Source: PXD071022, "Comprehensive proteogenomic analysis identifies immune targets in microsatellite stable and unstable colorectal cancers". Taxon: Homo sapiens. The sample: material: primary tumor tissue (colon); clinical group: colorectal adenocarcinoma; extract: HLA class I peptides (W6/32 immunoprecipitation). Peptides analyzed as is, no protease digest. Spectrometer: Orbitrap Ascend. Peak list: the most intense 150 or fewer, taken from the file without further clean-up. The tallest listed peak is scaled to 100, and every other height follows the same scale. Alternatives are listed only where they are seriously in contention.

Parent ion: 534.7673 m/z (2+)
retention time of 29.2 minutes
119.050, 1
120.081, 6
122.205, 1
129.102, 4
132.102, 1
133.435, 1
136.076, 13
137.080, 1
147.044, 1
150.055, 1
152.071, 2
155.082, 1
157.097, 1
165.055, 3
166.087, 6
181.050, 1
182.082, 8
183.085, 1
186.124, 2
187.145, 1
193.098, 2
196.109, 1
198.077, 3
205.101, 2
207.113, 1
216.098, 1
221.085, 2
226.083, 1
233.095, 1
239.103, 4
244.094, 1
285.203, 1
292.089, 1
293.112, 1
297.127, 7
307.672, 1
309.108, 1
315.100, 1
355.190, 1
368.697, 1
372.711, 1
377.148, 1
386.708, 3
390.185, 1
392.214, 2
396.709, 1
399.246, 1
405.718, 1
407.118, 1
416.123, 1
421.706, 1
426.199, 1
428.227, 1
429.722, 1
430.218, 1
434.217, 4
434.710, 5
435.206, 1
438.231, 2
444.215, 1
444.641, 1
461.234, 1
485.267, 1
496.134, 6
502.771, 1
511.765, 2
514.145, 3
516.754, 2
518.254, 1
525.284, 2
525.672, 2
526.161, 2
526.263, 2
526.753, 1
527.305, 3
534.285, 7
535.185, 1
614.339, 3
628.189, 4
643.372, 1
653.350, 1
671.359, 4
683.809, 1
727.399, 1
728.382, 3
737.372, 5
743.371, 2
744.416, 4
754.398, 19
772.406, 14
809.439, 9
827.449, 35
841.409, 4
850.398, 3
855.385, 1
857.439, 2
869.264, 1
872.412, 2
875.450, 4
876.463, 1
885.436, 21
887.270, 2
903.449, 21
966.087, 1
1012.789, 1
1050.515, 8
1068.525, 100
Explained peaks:
120.08  F immonium
166.09  y1
285.20  b2
297.13  y2
307.67  b5^2+
377.15  SGTM internal
386.71  b7^2+
399.25  b3
527.31  b4
614.34  b5
653.35  b6-18
671.36  b6
744.42  a7
754.40  b7-18
772.41  b7
875.45  a8
885.44  b8-18
903.45  b8
1068.53  parent
Top candidate: RKNQSGTMF
Confidence: 99%
Matched intensity: 52%
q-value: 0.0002
Organism: Homo sapiens
Neutral mass: 1067.520 Da
Stretches of unproven order: R1-K2